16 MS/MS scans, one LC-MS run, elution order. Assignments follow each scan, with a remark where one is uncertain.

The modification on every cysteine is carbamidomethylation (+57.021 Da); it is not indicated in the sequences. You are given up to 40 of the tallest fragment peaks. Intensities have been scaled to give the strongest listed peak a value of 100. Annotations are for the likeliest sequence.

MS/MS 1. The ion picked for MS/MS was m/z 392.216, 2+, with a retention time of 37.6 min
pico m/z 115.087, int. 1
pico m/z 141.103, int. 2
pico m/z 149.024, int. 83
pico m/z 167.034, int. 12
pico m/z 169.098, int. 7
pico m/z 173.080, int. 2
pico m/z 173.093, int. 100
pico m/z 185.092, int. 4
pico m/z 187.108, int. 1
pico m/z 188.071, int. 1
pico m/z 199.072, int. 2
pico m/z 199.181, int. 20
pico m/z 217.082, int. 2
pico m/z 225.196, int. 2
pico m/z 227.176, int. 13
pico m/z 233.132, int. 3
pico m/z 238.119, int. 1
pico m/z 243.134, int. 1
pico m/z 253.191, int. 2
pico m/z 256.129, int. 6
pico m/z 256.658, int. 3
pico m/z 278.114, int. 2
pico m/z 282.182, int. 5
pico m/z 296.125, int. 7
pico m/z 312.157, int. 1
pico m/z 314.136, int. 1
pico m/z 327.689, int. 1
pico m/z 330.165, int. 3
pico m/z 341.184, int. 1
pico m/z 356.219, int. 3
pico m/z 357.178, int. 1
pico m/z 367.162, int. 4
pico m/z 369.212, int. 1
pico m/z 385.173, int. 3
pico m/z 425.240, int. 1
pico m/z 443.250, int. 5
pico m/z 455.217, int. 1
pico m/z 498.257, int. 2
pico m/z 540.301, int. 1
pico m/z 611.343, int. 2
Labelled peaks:
ion	m/z
y2	173.093
a2	199.181
b2	227.176
internal PA	169.098
internal ESP-H2O	296.125
internal SPA	256.129
b4	443.250
internal SP	185.092
b3	356.219
internal ESPA	385.173
internal IES	330.165
internal ES	217.082
internal PA-CO	141.103
internal ES-H2O	199.072
b6	611.343
internal IE	243.134
b4-H2O	425.240
internal IES-H2O	312.157
y4	341.184
internal ESP	314.136
b5	540.301
internal SPA-H2O	238.119
Assignment: LIESPAPG
Confidence: 95%

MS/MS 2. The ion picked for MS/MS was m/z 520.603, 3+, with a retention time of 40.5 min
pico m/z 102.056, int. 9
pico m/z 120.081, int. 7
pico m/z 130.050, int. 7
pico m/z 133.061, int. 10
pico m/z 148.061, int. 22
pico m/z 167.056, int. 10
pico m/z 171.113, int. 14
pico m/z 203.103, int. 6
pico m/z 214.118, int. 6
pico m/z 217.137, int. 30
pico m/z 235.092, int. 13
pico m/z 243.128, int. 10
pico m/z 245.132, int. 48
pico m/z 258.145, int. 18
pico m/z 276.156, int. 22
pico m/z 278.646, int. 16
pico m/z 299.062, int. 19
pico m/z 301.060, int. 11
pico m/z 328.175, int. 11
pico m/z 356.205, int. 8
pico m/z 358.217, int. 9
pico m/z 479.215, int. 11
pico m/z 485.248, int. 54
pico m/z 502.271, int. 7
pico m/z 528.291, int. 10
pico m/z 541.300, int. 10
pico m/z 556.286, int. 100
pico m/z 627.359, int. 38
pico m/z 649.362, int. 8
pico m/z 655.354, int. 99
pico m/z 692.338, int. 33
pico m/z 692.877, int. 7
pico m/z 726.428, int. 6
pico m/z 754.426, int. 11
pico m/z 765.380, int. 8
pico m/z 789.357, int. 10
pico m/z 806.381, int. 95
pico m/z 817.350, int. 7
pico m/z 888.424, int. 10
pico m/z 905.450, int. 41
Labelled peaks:
ion	m/z
b5	556.286
b6	655.354
y7	806.381
b4	485.248
y8	905.450
a6	627.359
y6	692.338
y1	148.061
b5++	278.646
internal AV	171.113
y2	235.092
y4	479.215
b7	754.426
internal NGR	328.175
y7-NH3	789.357
y8-NH3	888.424
b4++	243.128
a5	528.291
b10++	541.300
imm E	102.056
b3	356.205
imm F	120.081
y1-H2O	130.050
internal VN	214.118
a7	726.428
Assignment: RAQEAVVNGRPFSE
Confidence: 99%

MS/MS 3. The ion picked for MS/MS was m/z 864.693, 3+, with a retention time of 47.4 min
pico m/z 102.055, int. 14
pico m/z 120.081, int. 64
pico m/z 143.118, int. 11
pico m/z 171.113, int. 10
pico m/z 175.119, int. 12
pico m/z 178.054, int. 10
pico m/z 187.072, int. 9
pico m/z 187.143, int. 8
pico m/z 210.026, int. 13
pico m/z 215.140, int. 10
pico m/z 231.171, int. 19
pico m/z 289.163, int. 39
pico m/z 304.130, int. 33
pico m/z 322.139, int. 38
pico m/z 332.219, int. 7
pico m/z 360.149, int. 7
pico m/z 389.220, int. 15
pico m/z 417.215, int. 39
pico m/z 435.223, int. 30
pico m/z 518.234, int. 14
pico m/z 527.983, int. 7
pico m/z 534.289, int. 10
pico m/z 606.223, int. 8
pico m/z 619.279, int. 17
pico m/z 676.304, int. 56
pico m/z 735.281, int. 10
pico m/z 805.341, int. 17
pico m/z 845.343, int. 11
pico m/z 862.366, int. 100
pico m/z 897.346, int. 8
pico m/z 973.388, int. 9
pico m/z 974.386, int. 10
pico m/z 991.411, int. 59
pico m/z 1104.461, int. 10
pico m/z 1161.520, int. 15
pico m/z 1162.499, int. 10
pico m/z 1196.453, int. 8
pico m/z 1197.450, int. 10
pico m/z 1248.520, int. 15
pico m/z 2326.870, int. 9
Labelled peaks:
ion	m/z
y8	862.366
imm F	120.081
y9	991.411
y6	676.304
y2	289.163
y7	805.341
y5	619.279
y11	1161.520
y4	518.234
imm E	102.055
y1	175.119
internal GI-CO	143.118
y8-NH3	845.343
y9-NH3	974.386
internal GI	171.113
b13 13C	1197.450
internal GE	187.072
b13	1196.453
b4	360.149
Assignment: TGNSSSM(ox)AGSNGEFSGIEGEGTNDNR via the M+1 peak
Confidence: 90%

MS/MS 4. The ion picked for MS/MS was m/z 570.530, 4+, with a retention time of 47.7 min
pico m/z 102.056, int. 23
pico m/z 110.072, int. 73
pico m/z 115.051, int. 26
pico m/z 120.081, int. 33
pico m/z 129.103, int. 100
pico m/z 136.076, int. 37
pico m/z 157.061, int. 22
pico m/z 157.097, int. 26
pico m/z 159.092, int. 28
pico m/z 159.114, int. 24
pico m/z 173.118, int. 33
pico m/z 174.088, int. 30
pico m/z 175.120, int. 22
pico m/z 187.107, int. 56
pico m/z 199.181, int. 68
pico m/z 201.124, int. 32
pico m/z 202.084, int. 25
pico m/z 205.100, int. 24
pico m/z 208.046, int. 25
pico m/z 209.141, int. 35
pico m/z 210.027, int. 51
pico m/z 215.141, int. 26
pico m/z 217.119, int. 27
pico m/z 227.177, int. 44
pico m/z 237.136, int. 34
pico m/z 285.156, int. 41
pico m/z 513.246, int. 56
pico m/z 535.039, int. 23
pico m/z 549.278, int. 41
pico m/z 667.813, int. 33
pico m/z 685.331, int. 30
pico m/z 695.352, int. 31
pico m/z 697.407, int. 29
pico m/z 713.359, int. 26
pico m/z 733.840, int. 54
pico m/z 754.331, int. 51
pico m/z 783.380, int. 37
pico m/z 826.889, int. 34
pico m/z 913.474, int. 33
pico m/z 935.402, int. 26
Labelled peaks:
ion	m/z
imm H	110.072
b4	513.246
y12++	733.840
y5	549.278
y13++	783.380
imm Y	136.076
a2	209.141
y14++	826.889
b2	237.136
y11-NH3++	667.813
imm F	120.081
b6-H2O	695.352
b6	713.359
imm E	102.056
y1	175.120
Assignment: HVEFISVDQCKEEKGGPYR via the M+1 peak
Confidence: 90%

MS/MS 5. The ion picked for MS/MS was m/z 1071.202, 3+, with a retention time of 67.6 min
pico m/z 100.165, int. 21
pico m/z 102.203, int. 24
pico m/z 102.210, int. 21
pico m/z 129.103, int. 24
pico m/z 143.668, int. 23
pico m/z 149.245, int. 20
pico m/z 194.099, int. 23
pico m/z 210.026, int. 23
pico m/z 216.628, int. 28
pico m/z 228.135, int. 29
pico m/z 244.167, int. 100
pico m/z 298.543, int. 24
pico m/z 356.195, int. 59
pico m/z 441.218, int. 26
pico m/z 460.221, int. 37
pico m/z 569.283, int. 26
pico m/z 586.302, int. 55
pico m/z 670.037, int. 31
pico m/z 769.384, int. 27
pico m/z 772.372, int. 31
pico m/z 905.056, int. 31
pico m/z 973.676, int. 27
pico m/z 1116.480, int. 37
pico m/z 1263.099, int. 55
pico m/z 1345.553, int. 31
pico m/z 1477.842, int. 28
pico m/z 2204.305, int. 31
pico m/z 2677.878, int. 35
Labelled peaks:
ion	m/z
y2	244.167
b3	356.195
b5	586.302
y25++	1263.099
y11	1116.480
b2	228.135
b14-H2O++	769.384
b5-NH3	569.283
y1-H2O	129.103
Assignment: LNQMVVPSEQAKETLPVSAAGSQANENGDPK via the M+2 peak
Confidence: 60%

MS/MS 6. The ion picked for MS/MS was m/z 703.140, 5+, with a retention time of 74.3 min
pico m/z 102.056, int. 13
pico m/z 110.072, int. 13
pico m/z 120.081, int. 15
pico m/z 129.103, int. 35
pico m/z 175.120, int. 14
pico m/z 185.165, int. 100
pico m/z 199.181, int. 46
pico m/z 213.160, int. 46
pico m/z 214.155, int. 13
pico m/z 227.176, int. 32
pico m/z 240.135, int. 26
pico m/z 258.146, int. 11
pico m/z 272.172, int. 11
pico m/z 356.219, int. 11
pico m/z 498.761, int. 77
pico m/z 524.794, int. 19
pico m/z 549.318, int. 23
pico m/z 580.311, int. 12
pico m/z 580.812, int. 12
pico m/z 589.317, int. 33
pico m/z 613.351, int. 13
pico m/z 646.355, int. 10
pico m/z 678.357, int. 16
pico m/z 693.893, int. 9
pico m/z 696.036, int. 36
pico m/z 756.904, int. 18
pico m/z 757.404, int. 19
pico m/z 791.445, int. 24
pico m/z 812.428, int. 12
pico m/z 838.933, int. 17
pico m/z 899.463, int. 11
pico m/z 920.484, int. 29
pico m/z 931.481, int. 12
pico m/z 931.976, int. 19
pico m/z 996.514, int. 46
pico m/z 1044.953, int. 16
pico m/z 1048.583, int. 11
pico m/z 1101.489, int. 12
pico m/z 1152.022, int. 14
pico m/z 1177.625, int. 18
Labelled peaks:
ion	m/z
a2	185.165
y9++	498.761
y9	996.514
b2	213.160
y1-H2O	129.103
imm F	120.081
imm H	110.072
imm E	102.056
y7	812.428
y8	899.463
Assignment: IVINDKGEAEFQDFHPESDELTPSAQESLHK via the M+1 peak
Confidence: 60%

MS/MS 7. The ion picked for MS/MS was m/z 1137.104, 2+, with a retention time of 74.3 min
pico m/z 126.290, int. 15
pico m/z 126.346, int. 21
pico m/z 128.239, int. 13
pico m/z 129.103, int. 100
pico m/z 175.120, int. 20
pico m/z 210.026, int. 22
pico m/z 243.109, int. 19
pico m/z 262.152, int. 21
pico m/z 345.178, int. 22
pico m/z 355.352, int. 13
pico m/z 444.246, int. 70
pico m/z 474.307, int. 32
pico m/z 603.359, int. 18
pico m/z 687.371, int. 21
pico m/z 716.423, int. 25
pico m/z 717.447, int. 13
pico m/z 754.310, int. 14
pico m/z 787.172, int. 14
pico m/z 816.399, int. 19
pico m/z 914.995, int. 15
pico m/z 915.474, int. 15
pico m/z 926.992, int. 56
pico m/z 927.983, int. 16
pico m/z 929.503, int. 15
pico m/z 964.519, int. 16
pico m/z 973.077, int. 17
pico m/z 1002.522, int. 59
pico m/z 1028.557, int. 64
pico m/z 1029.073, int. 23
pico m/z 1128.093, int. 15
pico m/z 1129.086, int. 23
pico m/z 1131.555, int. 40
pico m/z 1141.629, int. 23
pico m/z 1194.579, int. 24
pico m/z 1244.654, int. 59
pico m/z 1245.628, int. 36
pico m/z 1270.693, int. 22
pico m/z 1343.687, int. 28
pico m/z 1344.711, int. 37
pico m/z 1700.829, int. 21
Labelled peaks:
ion	m/z
b4	444.246
b9	1028.557
y9	1002.522
y11	1244.654
y10	1131.555
y4	474.307
y6	716.423
b10	1141.629
b11	1270.693
b3	345.178
b6	687.371
y2	262.152
y1	175.120
b7	816.399
y17++	964.519
parent-NH3++	1128.093
b8	929.503
y16++	914.995
Assignment: SEKVKDELVLEGNDIELVSR via the M+1 peak
Confidence: 99%

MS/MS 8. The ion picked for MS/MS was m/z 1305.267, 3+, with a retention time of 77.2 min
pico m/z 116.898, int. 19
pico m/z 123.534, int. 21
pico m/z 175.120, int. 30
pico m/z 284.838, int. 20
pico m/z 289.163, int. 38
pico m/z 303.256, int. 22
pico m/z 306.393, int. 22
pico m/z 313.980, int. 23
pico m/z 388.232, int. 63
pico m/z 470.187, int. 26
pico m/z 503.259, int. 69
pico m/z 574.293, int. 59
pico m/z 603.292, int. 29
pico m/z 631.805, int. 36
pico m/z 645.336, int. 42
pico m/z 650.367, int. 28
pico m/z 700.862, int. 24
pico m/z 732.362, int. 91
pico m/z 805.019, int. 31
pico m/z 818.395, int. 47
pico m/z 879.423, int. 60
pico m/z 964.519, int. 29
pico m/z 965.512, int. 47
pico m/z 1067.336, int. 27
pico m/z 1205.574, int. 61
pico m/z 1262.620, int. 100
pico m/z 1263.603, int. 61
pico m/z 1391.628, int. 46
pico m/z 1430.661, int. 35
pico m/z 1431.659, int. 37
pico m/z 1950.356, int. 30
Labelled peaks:
ion	m/z
y12	1262.620
y7	732.362
y4	503.259
y3	388.232
y11	1205.574
y8	879.423
y5	574.293
b7	818.395
y13	1391.628
y6	645.336
y2	289.163
b13 13C	1431.659
y12++	631.805
b13	1430.661
y1	175.120
y11++	603.292
Assignment: FLDKADQPVASEEPEQ(deam)DSLYTSAEGPTQFSAADVNR
Confidence: 55%
Other possibilities: FLDKADQPVASEEPEQDSLYTSAEGPTQFSAADVNR via the M+1 peak - 20%; FLDKADQ(deam)PVASEEPEQDSLYTSAEGPTQFSAADVNR - 10%

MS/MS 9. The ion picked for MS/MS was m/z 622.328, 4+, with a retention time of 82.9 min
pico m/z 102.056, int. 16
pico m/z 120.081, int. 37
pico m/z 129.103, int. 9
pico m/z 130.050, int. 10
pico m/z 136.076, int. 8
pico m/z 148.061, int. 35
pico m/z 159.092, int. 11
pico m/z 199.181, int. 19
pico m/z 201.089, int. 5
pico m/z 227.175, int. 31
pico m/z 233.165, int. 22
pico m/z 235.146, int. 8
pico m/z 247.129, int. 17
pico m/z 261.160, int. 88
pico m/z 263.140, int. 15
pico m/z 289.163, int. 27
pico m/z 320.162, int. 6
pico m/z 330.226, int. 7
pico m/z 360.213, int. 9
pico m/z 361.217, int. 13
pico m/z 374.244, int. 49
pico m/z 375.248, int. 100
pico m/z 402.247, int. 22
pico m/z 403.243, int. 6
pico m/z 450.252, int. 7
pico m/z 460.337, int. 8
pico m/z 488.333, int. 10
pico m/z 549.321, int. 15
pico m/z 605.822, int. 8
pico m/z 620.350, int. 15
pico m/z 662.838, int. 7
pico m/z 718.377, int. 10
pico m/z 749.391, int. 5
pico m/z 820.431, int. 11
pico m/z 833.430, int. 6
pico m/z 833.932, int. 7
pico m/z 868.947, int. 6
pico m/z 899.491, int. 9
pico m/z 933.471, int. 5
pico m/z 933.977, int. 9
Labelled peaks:
ion	m/z
imm F	120.081
y3	289.163
y4	402.247
imm E	102.056
y5	549.321
y6	620.350
y8	820.431
b16++ 13C	933.977
b10++	605.822
imm Y	136.076
b14++ 13C	833.932
b15++	868.947
b14++	833.430
y7	749.391
b16++	933.471
Assignment: LPTVEVRYDHLNVEAEAFIGGR via the M+1 peak
Confidence: 90%

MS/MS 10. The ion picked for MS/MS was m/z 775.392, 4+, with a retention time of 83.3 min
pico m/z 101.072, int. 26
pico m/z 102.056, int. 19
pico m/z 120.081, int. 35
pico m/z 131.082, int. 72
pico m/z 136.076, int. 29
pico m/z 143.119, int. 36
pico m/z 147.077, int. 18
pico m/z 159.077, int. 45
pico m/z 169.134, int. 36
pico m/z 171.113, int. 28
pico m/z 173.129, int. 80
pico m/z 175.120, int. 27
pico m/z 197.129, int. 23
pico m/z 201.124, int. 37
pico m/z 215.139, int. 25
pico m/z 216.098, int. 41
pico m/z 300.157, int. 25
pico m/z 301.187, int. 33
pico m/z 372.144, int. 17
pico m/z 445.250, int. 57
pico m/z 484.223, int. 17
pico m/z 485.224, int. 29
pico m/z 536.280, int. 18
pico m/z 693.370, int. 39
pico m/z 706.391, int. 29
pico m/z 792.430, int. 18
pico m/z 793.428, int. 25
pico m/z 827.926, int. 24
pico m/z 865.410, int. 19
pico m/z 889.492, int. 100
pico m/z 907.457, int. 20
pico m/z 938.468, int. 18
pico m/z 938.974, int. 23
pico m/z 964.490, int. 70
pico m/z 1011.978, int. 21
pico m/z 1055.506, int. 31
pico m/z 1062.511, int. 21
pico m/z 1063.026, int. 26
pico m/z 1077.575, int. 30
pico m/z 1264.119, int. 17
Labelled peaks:
ion	m/z
y7	889.492
a2	131.082
y7++	445.250
b2	159.077
b3	216.098
y5	693.370
b20++	1055.506
imm Y	136.076
y1	175.120
imm Q	101.072
internal GIE	300.157
y6 13C	793.428
y14++	827.926
imm E	102.056
y6	792.430
y22++	1264.119
Assignment: SAGIELPEMHLGAHPPVDEEVPVNYIQR via the M+1 peak
Confidence: 90%

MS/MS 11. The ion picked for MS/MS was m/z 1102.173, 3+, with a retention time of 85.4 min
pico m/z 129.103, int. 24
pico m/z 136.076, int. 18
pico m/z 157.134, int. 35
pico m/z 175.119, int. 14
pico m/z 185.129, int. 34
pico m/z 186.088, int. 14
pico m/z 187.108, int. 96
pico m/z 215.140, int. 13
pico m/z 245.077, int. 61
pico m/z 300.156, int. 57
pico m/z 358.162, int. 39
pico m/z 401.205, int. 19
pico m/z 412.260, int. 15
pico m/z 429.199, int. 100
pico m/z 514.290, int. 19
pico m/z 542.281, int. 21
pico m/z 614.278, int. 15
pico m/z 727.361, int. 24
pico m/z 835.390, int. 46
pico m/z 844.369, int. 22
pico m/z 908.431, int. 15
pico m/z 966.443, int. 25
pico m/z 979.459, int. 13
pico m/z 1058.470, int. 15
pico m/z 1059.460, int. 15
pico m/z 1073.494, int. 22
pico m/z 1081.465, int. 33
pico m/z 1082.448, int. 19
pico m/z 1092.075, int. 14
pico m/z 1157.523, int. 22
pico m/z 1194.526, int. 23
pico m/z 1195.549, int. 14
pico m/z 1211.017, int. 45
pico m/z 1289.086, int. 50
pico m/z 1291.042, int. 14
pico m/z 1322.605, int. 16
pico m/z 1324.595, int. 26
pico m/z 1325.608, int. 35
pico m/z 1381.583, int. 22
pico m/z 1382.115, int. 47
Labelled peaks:
ion	m/z
b4	429.199
internal DE	245.077
b3	300.156
y22++	1289.086
y7	835.390
y20++	1211.017
internal LDE	358.162
a2	157.134
b2	185.129
y9	1081.465
y23++	1324.595
y8	966.443
b7	727.361
y10	1194.526
y24++	1381.583
y18++	1073.494
b5	542.281
a5	514.290
a4	401.205
imm Y	136.076
y1	175.119
internal NA	186.088
y16++	979.459
Assignment: ALDEINAGVCDGMTYEEIKIDMPEEYAAR via the M+1 peak
Confidence: 98%

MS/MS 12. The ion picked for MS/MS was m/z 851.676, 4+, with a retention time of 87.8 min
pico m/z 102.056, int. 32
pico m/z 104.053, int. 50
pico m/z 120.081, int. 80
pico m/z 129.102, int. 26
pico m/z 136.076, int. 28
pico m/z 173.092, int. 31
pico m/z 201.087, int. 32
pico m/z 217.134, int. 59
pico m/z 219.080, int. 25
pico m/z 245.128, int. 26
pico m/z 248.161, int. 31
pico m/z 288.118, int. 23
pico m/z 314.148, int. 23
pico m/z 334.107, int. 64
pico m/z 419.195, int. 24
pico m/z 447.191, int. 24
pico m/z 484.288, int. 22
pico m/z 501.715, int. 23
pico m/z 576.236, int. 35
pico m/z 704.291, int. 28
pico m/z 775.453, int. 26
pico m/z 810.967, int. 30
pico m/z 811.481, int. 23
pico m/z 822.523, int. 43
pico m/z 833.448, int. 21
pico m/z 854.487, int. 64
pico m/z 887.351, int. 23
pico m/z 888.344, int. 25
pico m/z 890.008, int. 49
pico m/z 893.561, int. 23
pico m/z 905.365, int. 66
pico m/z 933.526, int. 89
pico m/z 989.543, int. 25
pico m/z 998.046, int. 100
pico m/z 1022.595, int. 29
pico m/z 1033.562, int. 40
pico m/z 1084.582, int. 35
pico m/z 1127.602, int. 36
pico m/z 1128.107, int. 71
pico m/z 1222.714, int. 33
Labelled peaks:
ion	m/z
y19++	998.046
y18++	933.526
imm F	120.081
y22++ 13C	1128.107
b8	905.365
y16++	854.487
b3	334.107
internal PF-CO	217.134
imm M	104.053
y17++	890.008
y7	822.523
y20++	1033.562
y22++	1127.602
b5	576.236
y11	1222.714
internal AE	201.087
imm E	102.056
internal TA	173.092
y2	248.161
y15++	810.967
y9	1022.595
b6	704.291
y14++	775.453
internal PF	245.128
y1-H2O	129.102
b8-NH3	888.344
y19-NH3++	989.543
b2	219.080
a4	419.195
b4	447.191
b8-H2O	887.351
internal AES	288.118
y8	893.561
y4	484.288
y24+++	833.448
Assignment: MSDLEQSNPFSTAESASAEVVSLEAPIKHVTK via the M+1 peak
Confidence: 99%

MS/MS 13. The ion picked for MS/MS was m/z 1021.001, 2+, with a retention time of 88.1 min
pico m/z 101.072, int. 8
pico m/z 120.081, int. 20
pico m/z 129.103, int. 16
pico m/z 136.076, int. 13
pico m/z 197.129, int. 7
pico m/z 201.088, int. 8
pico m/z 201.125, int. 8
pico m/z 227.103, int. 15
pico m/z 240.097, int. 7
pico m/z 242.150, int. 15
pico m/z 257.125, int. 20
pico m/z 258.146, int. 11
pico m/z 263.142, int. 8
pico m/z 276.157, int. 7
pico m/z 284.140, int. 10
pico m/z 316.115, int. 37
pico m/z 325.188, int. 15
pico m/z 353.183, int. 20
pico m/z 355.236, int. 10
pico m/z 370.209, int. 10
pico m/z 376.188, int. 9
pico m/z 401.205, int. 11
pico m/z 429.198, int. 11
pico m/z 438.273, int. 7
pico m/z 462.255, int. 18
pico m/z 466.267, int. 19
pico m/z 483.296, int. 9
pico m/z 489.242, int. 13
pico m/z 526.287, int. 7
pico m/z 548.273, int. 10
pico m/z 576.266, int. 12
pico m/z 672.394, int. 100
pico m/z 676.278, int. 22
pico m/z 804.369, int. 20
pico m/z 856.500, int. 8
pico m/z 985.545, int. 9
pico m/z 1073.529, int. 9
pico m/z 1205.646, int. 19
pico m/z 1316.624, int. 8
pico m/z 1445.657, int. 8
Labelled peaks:
ion	m/z
y6	672.394
b3	316.115
imm F	120.081
y11	1205.646
y4	462.255
y1-H2O	129.103
imm Y	136.076
b5	576.266
b4	429.198
y2-H2O	258.146
a4	401.205
a5	548.273
internal DLF	376.188
y9	985.545
b2	201.088
y8	856.500
imm Q	101.072
internal IS	201.125
internal PISVE	526.287
y2	276.157
Assignment: AEDLFMQGYEAIPISVEK via the M+1 peak
Confidence: 85%
Other possibilities: AEDLFMQ(deam)GYEAIPISVEK - 10%

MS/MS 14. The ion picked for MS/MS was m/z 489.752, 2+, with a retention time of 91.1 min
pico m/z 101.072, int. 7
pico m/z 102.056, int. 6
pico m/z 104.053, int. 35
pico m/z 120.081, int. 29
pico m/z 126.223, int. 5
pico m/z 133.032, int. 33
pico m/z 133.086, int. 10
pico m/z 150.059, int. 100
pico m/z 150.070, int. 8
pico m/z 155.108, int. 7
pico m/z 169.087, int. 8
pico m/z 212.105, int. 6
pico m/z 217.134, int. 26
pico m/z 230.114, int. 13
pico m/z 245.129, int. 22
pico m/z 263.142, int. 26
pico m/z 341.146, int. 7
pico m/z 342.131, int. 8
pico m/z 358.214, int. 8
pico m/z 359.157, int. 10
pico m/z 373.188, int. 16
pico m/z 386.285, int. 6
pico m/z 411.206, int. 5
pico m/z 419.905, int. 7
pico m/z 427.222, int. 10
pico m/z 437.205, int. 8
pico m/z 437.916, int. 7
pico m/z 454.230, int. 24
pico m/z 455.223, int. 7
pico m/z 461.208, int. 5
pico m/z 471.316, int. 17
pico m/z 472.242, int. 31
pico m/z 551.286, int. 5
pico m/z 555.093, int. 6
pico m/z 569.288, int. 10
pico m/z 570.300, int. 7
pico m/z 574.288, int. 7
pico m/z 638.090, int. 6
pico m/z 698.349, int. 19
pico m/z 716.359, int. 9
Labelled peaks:
ion	m/z
y1	150.059
imm M	104.053
b4	472.242
imm F	120.081
y2	263.142
internal PF-CO	217.134
b4-H2O	454.230
internal PF	245.129
b6-H2O	698.349
b2	230.114
b3	359.157
b5	569.288
b6	716.359
internal LPF	358.214
b3-NH3	342.131
a1	101.072
b3-H2O	341.146
b2-H2O	212.105
imm E	102.056
b5-H2O	551.286
Assignment: QTELPFLM
Confidence: 99%

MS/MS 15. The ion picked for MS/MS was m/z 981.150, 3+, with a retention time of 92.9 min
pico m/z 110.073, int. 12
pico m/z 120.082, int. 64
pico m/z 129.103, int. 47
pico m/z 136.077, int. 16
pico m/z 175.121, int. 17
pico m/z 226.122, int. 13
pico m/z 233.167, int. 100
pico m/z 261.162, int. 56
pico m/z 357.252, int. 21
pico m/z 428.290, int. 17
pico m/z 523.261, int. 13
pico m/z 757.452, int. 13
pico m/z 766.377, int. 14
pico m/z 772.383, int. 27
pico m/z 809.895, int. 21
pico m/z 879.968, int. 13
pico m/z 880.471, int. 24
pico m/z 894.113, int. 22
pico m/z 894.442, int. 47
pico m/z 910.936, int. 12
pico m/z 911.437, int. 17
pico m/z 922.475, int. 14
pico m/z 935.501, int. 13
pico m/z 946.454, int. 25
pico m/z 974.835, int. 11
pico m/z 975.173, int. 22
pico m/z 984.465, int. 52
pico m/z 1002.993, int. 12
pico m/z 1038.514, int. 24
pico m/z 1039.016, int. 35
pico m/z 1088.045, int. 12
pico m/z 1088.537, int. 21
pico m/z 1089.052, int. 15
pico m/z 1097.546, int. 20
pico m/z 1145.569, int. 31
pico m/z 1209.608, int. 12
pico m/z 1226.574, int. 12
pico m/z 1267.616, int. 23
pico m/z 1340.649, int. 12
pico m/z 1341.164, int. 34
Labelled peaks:
ion	m/z
a2	233.167
imm F	120.082
b2	261.162
y7	984.465
y23+++ 13C	894.442
y18++ 13C	1039.016
y20++	1145.569
y5	772.383
y16++	946.454
y18++	1038.514
y23+++	894.113
parent-H2O+++ 13C	975.173
y13++	809.895
y8	1097.546
y1	175.121
y15++ 13C	911.437
imm Y	136.077
b6	766.377
b17++	922.475
b4	523.261
imm H	110.073
y15++	910.936
y21++	1209.608
y23++	1340.649
y17++	1002.993
y19++	1088.045
y9	1226.574
parent-H2O+++	974.835
Assignment: FIFDKDVAIAAMGPTHELPDYTWFR via the M+1 peak
Confidence: 99%

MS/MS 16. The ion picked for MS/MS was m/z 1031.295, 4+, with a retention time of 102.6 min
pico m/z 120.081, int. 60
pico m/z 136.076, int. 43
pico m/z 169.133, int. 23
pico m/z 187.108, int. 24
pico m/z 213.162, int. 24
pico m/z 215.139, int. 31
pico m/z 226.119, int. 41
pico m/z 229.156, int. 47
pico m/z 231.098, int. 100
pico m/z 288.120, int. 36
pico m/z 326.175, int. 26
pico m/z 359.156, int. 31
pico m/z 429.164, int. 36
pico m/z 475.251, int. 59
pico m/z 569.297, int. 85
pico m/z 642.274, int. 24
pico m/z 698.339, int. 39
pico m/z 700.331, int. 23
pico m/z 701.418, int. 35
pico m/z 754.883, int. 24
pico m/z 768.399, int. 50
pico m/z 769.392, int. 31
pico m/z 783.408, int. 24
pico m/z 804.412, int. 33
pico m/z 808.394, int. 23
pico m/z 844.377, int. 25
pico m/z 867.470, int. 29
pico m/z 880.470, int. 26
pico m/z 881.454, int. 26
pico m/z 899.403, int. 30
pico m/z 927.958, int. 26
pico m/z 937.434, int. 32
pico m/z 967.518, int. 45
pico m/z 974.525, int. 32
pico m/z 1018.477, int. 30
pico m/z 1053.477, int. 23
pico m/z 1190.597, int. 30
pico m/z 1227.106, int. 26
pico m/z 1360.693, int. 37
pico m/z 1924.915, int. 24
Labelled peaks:
ion	m/z
y4	475.251
b10	967.518
b14++	698.339
y12	1360.693
internal PESD	429.164
y6	701.418
b16++	804.412
y8	974.525
y10	1190.597
b18-H2O++	880.470
b2	213.162
b15++	754.883
Assignment: VLLATHSSASPESDLVGLQESLQTAILGLSECLLIEQAK via the M+1 peak
Confidence: 35%
Other possibilities: VLLATHSSASPESDLVGLQ(deam)ESLQTAILGLSECLLIEQAK - 25%; VLLATHSSASPESDLVGLQESLQ(deam)TAILGLSECLLIEQAK - 25%

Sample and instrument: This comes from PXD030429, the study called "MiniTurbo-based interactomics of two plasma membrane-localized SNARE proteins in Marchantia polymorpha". The sample was prepared from Marchantia polymorpha. For digestion, trypsin was used. Acquisition: HCD on Q Exactive.